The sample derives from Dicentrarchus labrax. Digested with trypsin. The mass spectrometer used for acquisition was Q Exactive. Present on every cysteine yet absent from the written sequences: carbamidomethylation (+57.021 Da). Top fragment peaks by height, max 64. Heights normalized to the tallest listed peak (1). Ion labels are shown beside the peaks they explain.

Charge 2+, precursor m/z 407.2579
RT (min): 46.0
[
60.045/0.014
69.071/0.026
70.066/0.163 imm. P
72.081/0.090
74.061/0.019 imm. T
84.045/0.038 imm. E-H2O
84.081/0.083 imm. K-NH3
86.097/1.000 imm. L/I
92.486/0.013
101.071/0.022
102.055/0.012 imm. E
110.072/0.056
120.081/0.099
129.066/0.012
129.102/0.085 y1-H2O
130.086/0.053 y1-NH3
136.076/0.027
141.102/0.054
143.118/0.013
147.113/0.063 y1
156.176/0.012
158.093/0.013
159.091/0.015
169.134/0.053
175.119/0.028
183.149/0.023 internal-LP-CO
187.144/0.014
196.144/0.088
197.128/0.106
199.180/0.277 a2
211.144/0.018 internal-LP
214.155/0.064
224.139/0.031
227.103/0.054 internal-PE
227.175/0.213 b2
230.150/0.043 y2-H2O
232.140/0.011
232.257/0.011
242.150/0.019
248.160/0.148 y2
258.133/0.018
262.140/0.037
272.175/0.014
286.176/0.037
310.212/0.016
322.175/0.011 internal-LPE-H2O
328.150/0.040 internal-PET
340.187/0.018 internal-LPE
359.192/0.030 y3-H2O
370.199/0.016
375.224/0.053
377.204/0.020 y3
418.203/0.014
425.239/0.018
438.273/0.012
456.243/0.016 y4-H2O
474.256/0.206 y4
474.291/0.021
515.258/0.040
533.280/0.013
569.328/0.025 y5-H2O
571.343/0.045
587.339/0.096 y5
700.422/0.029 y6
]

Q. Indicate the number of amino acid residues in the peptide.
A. 7 amino acid residues.

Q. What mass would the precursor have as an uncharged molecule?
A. 812.501 Da, where the mass equals 2 times (m/z − 1.00728).

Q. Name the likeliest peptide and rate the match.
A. ILLPETK (99%)